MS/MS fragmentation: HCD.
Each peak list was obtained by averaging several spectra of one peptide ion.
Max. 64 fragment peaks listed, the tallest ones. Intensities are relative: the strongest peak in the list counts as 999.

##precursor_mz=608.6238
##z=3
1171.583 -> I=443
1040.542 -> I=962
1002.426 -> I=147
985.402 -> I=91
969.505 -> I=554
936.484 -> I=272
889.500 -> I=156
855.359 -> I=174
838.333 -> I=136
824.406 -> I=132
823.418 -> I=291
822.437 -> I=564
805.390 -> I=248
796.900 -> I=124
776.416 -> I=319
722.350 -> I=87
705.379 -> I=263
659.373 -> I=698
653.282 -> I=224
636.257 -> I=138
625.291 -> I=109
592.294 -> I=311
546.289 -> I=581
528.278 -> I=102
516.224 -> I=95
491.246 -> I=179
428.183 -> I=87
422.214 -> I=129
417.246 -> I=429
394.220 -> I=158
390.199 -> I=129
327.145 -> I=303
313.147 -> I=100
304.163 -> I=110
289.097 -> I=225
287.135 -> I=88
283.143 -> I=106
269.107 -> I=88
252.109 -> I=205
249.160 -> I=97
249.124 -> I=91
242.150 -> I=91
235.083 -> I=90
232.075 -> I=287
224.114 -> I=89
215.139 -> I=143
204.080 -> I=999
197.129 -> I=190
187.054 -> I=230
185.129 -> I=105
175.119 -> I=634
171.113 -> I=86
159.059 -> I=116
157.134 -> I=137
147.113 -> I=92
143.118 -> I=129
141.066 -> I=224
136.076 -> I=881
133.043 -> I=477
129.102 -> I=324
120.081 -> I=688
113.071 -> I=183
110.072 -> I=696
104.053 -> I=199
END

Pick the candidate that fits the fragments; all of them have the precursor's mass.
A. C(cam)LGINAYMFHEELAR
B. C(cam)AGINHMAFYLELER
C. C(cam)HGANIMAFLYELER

C(cam)AGINHMAFYLELER, listed as B.

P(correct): 99%
Fragment annotation: y1 (175.119), y2 (304.163), y3 (417.246), y4 (546.289), y5 (659.373), y6 (822.437), y7 (969.505), y8 (1040.542), y9 (1171.583), y13++ (796.900), b2 (232.075), b3 (289.097), b5 (516.224), b6 (653.282), b6++ (327.145), b8 (855.359), b8++ (428.183), b9 (1002.426), y2-NH3 (287.135), y4-H2O (528.278), y14-H2O++ (823.418), b6-NH3 (636.257), b8-NH3 (838.333), b9-NH3 (985.402), a1 (133.043), a2 (204.080), a6 (625.291), internal-GI-CO (143.118), internal-GI (171.113), internal-NH-CO (224.114), internal-AGI (242.150), internal-NH (252.109), internal-HM (269.107), internal-GINH (422.214), Imm-M (104.053), Imm-H (110.072), Imm-F (120.081), Imm-Y (136.076)